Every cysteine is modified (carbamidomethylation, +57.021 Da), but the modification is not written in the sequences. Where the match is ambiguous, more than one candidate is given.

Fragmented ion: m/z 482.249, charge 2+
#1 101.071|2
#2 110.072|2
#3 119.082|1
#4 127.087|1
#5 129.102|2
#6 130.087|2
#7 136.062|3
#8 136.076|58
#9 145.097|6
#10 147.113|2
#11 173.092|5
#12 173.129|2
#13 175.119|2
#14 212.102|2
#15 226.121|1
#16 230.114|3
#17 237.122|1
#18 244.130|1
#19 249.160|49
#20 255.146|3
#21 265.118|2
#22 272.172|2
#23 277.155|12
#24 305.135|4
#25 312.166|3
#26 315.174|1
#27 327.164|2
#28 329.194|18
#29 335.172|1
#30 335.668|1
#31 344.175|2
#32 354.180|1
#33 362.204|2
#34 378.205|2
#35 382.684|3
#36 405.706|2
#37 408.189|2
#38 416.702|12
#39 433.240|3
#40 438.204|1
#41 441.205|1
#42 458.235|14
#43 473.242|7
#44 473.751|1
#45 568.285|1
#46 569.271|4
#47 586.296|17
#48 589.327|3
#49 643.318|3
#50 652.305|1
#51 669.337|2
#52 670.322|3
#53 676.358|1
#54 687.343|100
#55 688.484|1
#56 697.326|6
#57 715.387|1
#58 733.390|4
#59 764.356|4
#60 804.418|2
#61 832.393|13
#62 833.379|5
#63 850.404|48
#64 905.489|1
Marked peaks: 101.07 -> immonium Q | 136.08 -> immonium Y | 175.12 -> y1 | 212.10 -> int. TQ-H2O | 230.11 -> int. TQ | 237.12 -> int. YT-CO | 249.16 -> a2 | 255.15 -> y2-NH3 | 265.12 -> int. YT | 272.17 -> y2 | 277.16 -> b2 | 312.17 -> y3-NH3 | 329.19 -> y3 | 335.17 -> y6-H2O++ | 344.18 -> y6++ | 378.21 -> b3 | 416.70 -> y7-H2O++ | 441.21 -> y4-NH3 | 458.24 -> y4 | 473.24 -> parent-H2O++ | 568.29 -> y5-H2O | 569.27 -> y5-NH3 | 586.30 -> y5 | 669.34 -> y6-H2O | 670.32 -> y6-NH3 | 687.34 -> y6 | 832.39 -> y7-H2O | 833.38 -> y7-NH3 | 850.40 -> y7
ID: IYTQEGPR [firm, 99%]
Modifications: none | Elemental formula: C42H66N12O14 | Calculated mass: 962.4821 Da | Cleavages seen: 7 of 7 | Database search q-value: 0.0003 | From protein: Cystathionine beta-synthase (RvY_14508-1, A0A1D1VTI7) | Protein positions: 7-14 | Species: Ramazzottius varieornatus | Order not shown by the fragments: none

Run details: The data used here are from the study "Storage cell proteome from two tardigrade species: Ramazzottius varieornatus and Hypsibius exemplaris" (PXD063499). Organisms in this study: Ramazzottius varieornatus and Hypsibius exemplaris. Experimental condition: material: storage cells; treatment: starved 48 h. Protease for the digest: trypsin. Instrument and fragmentation method: Orbitrap Exploris 480, HCD.